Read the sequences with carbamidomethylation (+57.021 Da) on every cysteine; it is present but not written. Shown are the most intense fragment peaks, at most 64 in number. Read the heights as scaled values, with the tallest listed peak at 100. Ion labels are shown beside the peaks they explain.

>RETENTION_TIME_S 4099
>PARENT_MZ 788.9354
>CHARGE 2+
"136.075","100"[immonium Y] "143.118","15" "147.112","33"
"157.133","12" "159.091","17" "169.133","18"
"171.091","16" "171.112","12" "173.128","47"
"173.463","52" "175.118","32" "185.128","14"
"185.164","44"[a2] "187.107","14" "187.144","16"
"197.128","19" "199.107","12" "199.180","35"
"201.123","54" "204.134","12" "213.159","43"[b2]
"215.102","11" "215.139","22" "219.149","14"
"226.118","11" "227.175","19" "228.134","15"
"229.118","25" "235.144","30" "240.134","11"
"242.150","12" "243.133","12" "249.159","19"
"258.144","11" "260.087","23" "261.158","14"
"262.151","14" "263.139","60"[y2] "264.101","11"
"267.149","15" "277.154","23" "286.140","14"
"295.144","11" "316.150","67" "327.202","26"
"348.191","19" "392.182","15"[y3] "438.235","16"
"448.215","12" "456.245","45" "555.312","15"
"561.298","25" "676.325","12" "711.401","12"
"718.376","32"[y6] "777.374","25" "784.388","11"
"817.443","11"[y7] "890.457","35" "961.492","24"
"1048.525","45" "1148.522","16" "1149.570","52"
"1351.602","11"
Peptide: VLYDLGVVPTKEPF (0.60)
Observed mass: 1575.856 Da

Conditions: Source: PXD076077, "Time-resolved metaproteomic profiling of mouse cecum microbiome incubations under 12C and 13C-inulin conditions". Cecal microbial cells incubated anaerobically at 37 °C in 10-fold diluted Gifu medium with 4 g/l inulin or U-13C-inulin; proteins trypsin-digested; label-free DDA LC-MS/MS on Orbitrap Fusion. The digest was prepared with trypsin. Instrument = Orbitrap Fusion; fragmentation = HCD.